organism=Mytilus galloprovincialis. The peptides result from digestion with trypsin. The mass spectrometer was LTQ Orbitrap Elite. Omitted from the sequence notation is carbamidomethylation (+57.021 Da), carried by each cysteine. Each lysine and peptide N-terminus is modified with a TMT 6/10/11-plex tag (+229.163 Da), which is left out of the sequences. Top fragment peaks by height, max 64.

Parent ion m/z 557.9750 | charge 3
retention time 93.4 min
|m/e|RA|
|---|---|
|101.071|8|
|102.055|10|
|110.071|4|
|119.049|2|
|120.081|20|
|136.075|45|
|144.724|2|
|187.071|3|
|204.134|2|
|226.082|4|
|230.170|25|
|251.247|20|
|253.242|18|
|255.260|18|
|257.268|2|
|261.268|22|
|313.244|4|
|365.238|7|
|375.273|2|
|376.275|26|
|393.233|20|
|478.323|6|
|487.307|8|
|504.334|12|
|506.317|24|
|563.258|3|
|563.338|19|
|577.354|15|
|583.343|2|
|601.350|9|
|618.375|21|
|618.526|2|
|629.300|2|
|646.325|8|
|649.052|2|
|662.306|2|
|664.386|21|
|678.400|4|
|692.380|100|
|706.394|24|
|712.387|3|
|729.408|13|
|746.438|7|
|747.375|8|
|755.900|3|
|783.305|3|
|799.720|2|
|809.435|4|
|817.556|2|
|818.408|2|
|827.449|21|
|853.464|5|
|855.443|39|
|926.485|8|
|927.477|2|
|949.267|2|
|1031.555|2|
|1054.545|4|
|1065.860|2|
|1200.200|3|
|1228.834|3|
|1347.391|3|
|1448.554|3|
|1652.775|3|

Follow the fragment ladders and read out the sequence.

The precursor ion at m/z 557.9750 carries charge 3+, so its neutral mass is 1670.903 Da.

With water plus a proton (19.018) as the starting point, the y ladder from the C-terminus reads:
y1 376.275: +357.257 = K(+229.16)
y2 504.334: +128.059 = Q
y3 618.375: +114.041 = N
y4 746.438: +128.063 = Q
MH+ - last y ion: 925.47 = an open gap

Stepping through the b ions from the N-terminus, beginning from a proton (1.007):
b1 393.233: +392.226 = Y with the terminal +229.16
b2 506.317: +113.084 = L/I
b3 563.338: +57.021 = G
b4 692.380: +129.042 = E
b5 855.443: +163.063 = Y
b6 926.485: +71.042 = A
b7 1054.545: +128.060 = Q
Beyond the last b ion, up to the whole peptide (MH+, less water): 599.35 = an open gap

matched_peptide = YIGEYAQNQK; calculated_mass = 1670.903 Da. The masses do not tell L from I, so that choice is not read from the ladders.

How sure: 0.99
Matched peaks: 101.071 Q immonium; 102.055 E immonium; 136.075 Y immonium; 187.071 int. GE; 230.170 intact tag; 365.238 a1; 376.275 y1; 393.233 b1; 478.323 a2; 487.307 y2-17; 504.334 y2; 506.317 b2; 563.338 b3; 601.350 y3-17; 618.375 y3; 664.386 a4; 692.380 b4; 729.408 y4-17; 746.438 y4; 827.449 a5; 855.443 b5; 926.485 b6; 1054.545 b7